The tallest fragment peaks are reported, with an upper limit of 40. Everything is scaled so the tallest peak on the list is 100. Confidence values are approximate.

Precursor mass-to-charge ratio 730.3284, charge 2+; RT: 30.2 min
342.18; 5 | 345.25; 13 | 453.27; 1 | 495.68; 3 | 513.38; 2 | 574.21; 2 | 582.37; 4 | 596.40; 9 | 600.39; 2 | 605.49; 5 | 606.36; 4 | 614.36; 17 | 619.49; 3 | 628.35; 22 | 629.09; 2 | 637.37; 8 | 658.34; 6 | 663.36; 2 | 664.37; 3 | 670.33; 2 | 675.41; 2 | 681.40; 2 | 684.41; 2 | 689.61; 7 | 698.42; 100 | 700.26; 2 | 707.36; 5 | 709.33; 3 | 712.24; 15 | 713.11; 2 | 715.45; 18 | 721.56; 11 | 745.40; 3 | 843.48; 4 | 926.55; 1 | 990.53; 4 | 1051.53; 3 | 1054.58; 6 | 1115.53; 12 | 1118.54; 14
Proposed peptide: (tmt)-DPASDQM(ox)QHW - 99%
Molecular formula: C59[13C]4H91N16[15N]O21S
Monoisotopic mass: 1458.6401 Da
Error: +1.5 ppm
Source protein: Catalase (CAT, P04040)
Residues: 6-15
Protein's organism: Homo sapiens
Order not shown by the fragments: P2-A3, S4-D5
Ions assigned:
698.42  b5-NH3+
628.35  b9++
715.45  b5+
1118.54  b8+
345.25  b1+
1115.53  y9+
721.56  p-H2O++
342.18  y2+
582.37  b4-H2O+
990.53  b7+
843.48  b6+
745.40  y5+
513.38  b3+
453.27  y3-NH3+

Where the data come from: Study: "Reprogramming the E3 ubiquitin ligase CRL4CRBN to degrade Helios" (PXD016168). The sample originates from Homo sapiens. The enzyme used for digestion was trypsin. Fragmentation was carried out by CID, with Orbitrap Fusion Lumos as the instrument. Low-resolution MS/MS; allow 0.5 m/z on fragment masses.